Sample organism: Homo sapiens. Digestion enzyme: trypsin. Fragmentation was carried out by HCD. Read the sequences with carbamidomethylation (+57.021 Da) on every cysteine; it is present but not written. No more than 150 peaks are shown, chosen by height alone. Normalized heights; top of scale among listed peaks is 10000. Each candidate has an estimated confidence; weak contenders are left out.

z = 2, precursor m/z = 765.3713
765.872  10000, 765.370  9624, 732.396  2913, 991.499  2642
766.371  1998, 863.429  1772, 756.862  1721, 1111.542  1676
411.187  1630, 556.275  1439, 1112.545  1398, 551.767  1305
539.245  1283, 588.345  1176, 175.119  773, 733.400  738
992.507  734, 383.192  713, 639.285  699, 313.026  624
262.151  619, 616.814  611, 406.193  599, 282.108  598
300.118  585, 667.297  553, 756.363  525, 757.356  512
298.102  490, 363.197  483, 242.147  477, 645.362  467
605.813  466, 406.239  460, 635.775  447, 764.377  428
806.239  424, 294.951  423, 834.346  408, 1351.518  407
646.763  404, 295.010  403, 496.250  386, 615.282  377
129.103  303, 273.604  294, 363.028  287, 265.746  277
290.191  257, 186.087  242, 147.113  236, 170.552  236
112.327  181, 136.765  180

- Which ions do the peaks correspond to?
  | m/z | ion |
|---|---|
| 175.119 | y1 |
| 262.151 | y2 |
| 363.197 | y3 |
| 588.345 | y5 |
| 645.362 | y6 |
| 732.396 | y7 |
| 863.429 | y8 |
| 991.499 | y9 |
| 496.250 | y9++ |
| 616.814 | y11++ |
| 298.102 | b3 |
| 411.187 | b4 |
| 539.245 | b5 |
| 667.297 | b6 |
| 551.767 | y10-NH3++ |
| 383.192 | a4 |
| 756.363 | prec-H2O++ |
| 756.862 | prec-NH3++ |
| 765.370 | prec++ |
| 242.147 | int(LQ) |
| 733.400 | y7 isotope |
| 765.872 | prec++ isotope |
| 766.371 | prec++ 2nd isotope |
| 992.507 | y9 isotope |

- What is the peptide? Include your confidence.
  [-17.0265]-QGELQQMSGPKTSR (almost certain, 99%)

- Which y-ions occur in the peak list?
  y1, y2, y3, y5, y6, y7, y8, y9 and y11.

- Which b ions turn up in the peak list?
  b3, b4, b5 and b6.